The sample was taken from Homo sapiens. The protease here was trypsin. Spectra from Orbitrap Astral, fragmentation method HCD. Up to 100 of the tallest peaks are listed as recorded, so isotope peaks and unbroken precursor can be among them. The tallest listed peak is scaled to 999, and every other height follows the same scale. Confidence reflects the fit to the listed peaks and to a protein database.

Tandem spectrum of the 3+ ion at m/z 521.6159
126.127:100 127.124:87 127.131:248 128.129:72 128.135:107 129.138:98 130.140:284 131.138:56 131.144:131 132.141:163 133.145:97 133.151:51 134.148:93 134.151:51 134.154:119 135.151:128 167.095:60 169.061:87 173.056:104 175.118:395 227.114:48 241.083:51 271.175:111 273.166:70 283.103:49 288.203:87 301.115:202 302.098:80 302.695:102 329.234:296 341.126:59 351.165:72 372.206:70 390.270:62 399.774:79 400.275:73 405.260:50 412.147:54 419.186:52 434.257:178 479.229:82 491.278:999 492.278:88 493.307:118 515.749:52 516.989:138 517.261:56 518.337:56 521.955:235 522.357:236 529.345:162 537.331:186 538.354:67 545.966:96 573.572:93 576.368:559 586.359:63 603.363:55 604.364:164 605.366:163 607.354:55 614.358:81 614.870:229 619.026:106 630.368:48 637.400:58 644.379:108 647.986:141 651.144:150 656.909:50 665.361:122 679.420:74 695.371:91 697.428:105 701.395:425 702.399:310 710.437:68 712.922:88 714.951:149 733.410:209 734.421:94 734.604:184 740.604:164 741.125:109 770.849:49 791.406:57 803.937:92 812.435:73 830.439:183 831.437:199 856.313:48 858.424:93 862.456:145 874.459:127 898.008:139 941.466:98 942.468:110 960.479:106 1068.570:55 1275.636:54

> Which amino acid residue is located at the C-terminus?
Arginine (R).

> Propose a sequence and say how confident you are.
[TMTpro]-EGLEEGDQILR (very strong, 99%)

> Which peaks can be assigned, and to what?
| m/z | ion |
|---|---|
| 491.278 | b2 |
| 576.368 | a3 |
| 701.395 | y6 |
| 175.118 | y1 |
| 702.399 | y6+i |
| 130.140 | reporter ion |
| 127.131 | reporter ion |
| 733.410 | b4 |
| 301.115 | internal GDQ |
| 830.439 | y7 |
| 434.257 | b1 |
| 604.364 | b3 |
| 132.141 | reporter ion |
| 529.345 | y4 |
| 862.456 | b5 |
| 131.144 | reporter ion |
| 135.151 | reporter ion |
| 134.154 | reporter ion |
| 271.175 | y2-NH3 |
| 942.468 | y8-NH3 |
| 644.379 | y5 |
| 128.135 | reporter ion |
| 126.127 | reporter ion |
| 129.138 | reporter ion |
| 941.466 | y8-H2O |
| 133.145 | reporter ion |
| 134.148 | reporter ion |
| 492.278 | b2+i |
| 288.203 | y2 |
| 127.124 | reporter ion |
| 302.098 | internal EGD |
| 812.435 | y7-H2O |
| 128.129 | reporter ion |
| 586.359 | b3-H2O |
| 131.138 | reporter ion |
| 1275.636 | b9 |
| 133.151 | reporter ion |
| 134.151 | reporter ion |

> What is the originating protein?
Tight junction protein 1 (TJP1, Q07157), residues 459 to 469.

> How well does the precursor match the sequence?
Expected m/z 521.6164; deviation -0.9 ppm.